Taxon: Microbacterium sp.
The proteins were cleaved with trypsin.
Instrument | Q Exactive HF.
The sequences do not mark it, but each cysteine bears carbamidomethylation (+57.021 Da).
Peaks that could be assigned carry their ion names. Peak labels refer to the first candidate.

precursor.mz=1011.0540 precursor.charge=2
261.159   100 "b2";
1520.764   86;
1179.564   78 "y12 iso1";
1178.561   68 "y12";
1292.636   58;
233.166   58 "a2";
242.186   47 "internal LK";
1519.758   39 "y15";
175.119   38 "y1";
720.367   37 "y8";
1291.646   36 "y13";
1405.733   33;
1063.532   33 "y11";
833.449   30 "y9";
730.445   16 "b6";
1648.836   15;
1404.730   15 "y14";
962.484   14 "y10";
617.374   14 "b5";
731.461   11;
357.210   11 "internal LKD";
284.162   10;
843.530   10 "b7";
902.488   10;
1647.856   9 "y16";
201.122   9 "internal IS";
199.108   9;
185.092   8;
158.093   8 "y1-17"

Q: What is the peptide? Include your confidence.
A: LFLKDLIDTEISGGGSTVR (prob. 99%)

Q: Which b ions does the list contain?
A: b2, b5, b6 and b7.

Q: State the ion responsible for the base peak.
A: The identity of the m/z 261.159 peak is b2: the first 2 residues (LF), charge 1+.

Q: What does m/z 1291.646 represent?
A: For m/z 1291.646, the assignment is y13: the last 13 residues (IDTEISGGGSTVR), charge 1+.